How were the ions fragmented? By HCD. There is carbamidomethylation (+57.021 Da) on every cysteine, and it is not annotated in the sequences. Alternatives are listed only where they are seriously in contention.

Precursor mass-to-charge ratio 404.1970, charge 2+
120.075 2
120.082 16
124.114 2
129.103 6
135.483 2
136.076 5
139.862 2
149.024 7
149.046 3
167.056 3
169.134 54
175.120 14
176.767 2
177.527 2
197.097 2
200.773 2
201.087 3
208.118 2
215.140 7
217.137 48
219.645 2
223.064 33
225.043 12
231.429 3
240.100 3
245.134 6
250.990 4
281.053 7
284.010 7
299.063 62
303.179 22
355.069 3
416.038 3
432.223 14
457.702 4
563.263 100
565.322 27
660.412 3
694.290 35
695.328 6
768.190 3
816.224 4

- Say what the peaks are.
  - 175.120: y1 +R
- 303.179: y2 +Q
- 432.223: y3 +E
- 563.263: y4 +M
- 245.134: b2 +LM
- 217.137: a2

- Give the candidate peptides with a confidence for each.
  LMMEQR (95%)